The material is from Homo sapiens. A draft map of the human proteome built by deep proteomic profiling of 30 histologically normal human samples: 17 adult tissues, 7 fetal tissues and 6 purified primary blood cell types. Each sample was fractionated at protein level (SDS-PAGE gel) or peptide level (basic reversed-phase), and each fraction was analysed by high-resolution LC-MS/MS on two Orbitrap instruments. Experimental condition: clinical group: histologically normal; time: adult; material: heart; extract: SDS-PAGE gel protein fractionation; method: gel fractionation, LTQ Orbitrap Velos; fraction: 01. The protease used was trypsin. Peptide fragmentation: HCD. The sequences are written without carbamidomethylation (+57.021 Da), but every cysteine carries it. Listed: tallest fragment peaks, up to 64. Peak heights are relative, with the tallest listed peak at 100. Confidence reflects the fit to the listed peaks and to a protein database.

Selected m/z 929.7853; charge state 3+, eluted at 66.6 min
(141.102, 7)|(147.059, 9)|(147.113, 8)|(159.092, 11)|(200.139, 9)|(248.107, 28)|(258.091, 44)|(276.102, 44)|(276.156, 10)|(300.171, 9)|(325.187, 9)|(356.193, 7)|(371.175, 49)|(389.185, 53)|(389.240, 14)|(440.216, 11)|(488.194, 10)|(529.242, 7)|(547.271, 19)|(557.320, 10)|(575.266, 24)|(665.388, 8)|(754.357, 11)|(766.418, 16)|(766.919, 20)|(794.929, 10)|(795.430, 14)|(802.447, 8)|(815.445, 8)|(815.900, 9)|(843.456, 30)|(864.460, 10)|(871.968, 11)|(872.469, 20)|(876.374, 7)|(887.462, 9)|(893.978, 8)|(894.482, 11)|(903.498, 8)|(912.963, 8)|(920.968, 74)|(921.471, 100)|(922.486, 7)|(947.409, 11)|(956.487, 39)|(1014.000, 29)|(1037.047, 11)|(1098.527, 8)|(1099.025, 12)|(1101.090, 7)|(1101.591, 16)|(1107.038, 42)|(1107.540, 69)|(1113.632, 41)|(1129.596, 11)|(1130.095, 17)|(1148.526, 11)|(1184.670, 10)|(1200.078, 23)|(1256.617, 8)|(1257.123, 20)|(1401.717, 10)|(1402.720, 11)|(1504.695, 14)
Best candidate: (carb)-MTLWWDAPLNDGCAPITHYIIEK
Reliability: 0.99
Mods: carbamylation on the N-terminus
Calculated monoisotopic mass: 2786.3196 Da
Precursor error: +5.2 ppm
Protein match: Titin (TTN, Q8WZ42)
Organism: Homo sapiens
Precursor neutral mass: 2786.334 Da
Ions assigned:
(141.102, 7) ?|(147.059, 9) a1|(147.113, 8) y1|(159.092, 11) Imm-W|(200.139, 9) ?|(248.107, 28) a2|(258.091, 44) b2-H2O|(276.102, 44) b2|(276.156, 10) y2|(300.171, 9) internal LW|(325.187, 9) internal PLN|(356.193, 7) ?|(371.175, 49) b3-H2O|(389.185, 53) b3|(389.240, 14) y3|(440.216, 11) internal PLND|(488.194, 10) internal WWD|(529.242, 7) ?|(547.271, 19) a4|(557.320, 10) y9++|(575.266, 24) b4|(665.388, 8) y5|(754.357, 11) ?|(766.418, 16) ?|(766.919, 20) ?|(794.929, 10) ?|(795.430, 14) ?|(802.447, 8) y6|(815.445, 8) ?|(815.900, 9) y14++|(843.456, 30) ?|(864.460, 10) ?|(871.968, 11) ?|(872.469, 20) ?|(876.374, 7) b6|(887.462, 9) ?|(893.978, 8) ?|(894.482, 11) ?|(903.498, 8) y7|(912.963, 8) ?|(920.968, 74) y16++|(921.471, 100) y16++ 13C|(922.486, 7) ?|(947.409, 11) b7|(956.487, 39) y17++|(1014.000, 29) y18++|(1037.047, 11) ?|(1098.527, 8) y19-NH3++|(1099.025, 12) y19-NH3++ 13C|(1101.090, 7) ?|(1101.591, 16) ?|(1107.038, 42) y19++|(1107.540, 69) y19++ 13C|(1113.632, 41) y9|(1129.596, 11) ?|(1130.095, 17) ?|(1148.526, 11) ?|(1184.670, 10) y10|(1200.078, 23) y20++|(1256.617, 8) ?|(1257.123, 20) ?|(1401.717, 10) y12|(1402.720, 11) y12 13C|(1504.695, 14) ?